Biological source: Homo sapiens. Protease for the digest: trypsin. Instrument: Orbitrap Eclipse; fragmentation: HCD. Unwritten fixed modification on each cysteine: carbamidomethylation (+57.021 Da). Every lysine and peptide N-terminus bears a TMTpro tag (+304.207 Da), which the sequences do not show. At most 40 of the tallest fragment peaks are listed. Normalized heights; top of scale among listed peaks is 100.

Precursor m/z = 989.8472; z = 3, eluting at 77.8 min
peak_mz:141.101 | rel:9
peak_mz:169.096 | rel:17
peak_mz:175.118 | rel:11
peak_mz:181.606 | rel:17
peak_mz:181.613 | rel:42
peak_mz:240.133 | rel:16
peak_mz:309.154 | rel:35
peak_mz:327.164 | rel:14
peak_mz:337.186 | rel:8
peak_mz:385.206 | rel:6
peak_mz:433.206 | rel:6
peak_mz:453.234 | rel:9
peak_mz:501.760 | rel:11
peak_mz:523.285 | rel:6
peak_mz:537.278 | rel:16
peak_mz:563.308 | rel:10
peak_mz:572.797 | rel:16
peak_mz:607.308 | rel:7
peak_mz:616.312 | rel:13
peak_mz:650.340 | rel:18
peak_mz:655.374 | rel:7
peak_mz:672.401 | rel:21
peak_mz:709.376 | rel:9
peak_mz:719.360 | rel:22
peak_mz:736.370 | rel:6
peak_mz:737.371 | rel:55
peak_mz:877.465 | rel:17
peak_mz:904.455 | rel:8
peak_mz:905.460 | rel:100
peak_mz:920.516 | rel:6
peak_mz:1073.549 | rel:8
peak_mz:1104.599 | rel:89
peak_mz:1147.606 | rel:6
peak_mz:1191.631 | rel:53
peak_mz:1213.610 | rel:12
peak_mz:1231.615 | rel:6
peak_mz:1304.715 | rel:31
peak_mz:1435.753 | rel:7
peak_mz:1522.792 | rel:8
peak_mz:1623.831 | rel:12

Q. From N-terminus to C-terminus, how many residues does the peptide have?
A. The peptide has 27 residues.

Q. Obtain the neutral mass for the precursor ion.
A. 2966.520 Da, the result of (m/z minus 1.00728) times 3.

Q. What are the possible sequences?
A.
* GNSSSPAPAASITSMLSPSFTPTSVIR 99%

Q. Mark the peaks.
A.
ion	m/z
internal-PA-CO	141.10
internal-PA	169.10
y1	175.12
internal-APA	240.13
internal-PAAS	327.16
internal-PAPA	337.19
internal-LSPS	385.21
internal-ITSM	433.21
b3	563.31
b4	650.34
y6-NH3	655.37
y6	672.40
y13-H2O²⁺	709.38
b5-H2O	719.36
b5	737.37
a7	877.47
b7	905.46
y8	920.52
b9	1073.55
y10	1104.60
y11	1191.63
b11-H2O	1213.61
b11	1231.62
y12	1304.72
y13	1435.75
y14	1522.79
y15	1623.83

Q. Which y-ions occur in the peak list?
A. y1, y6, y8, y10, y11, y12, y13, y14 and y15.

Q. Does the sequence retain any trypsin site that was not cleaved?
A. Count: 0.

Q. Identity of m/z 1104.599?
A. m/z 1104.599 represents y10, namely the last 10 residues (PSFTPTSVIR), charge 1+.